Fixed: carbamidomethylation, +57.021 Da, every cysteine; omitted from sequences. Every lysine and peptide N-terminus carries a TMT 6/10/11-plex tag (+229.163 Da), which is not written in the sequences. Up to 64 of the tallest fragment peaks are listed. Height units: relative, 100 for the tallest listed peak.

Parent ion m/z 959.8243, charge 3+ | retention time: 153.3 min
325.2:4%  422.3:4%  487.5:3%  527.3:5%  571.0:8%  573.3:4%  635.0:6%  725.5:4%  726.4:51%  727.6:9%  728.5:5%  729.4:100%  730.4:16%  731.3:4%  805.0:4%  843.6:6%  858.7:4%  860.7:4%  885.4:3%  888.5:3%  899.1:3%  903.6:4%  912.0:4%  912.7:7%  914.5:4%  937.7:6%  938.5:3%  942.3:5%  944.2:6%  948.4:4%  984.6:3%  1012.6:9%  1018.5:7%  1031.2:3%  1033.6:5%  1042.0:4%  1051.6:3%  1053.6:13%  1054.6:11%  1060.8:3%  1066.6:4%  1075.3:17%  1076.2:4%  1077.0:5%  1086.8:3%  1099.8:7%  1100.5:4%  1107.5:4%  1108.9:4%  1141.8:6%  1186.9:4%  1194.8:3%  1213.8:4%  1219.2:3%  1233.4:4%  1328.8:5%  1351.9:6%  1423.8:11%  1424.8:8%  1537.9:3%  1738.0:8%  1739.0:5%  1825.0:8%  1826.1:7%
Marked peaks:
  422.3 y3
  729.4 y6
  843.6 y7
  1053.6 y9
  571.0 y10(2+)
  914.5 y17(2+)
  726.4 b5
  937.7 b7
  1351.9 b11
  1537.9 b13
  805.0 b14(2+)
  1738.0 b15
  1825.0 b16
  1075.3 b19(2+)
  1033.6 b8-17
  860.7 b15-18(2+)
  727.6 b5 M+1
  730.4 y6 M+1
  1054.6 y9 M+1
  1739.0 b15 M+1
  1826.1 b16 M+1
Candidate: GPWGVPNLGPFGEAESPLNPPLSCR [99%]
PTMs: only the fixed ones
Chemical formula: C127[13C]4H198N33[15N]O37S
Calculated monoisotopic mass: 2876.4482 Da
Explained intensity: 60%
Bonds covered: 11 of 24
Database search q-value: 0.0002
Source protein: Synaptojanin (PAPYR_8333, A0ABQ8UAV4)
Location: 2056-2080
Taxon: Paratrimastix pyriformis
Precursor neutral mass: 2876.451 Da
Stretches of unproven order: G1-V5, P6-N7, G9-F11, G12-E13, P17-L18, P20-L22, S23-R25

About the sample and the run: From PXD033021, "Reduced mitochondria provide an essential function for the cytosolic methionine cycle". The biological source of the sample is Paratrimastix pyriformis. Sample conditions: material: cells; tmt channels: differential centrifugation subcellular fractions (LOPIT). Proteolysis: trypsin. Run on Orbitrap Fusion, fragmented with CID. Fragment masses are of low resolution, good to about 0.5 m/z.